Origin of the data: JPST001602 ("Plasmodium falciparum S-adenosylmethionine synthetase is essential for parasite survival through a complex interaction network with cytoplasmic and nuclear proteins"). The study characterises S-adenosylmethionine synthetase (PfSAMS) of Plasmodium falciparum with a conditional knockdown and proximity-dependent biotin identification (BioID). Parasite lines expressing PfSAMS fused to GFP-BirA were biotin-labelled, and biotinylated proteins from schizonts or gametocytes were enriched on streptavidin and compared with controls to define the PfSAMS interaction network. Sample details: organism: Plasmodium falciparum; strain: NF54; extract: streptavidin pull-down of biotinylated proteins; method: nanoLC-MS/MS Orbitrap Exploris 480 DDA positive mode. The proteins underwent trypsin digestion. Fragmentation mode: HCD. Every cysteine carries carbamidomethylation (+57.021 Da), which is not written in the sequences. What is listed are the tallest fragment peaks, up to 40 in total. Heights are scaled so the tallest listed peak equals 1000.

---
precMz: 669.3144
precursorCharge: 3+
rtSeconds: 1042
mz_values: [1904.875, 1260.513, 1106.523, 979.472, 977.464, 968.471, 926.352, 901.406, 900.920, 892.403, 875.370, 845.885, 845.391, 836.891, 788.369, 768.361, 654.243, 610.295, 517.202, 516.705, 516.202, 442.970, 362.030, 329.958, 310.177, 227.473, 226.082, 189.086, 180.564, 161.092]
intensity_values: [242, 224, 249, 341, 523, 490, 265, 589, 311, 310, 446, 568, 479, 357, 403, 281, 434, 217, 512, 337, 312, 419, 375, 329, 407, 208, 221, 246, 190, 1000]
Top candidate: TSQNENINHSLNDQTYK [firm, 99%]
PTMs: none | Chemical formula: C82H128N26O33 | Calculated mass: 2004.9137 Da | Explained intensity: 45% | Bond coverage: 9 of 16 | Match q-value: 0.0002 | Neutral mass: 2004.921 Da | Order not shown by the fragments: E5-I7, S10-L11, N12-T15, Y16-K17
Fragment assignments:
ion	m/z
a2	161.092
b2	189.086
y2	310.177
y10²⁺	610.295
y6	768.361
y13²⁺	788.369
y14-NH3²⁺	836.891
y14²⁺	845.391
y15-NH3²⁺	900.920
b8	901.406
y8	968.471
y16	1904.875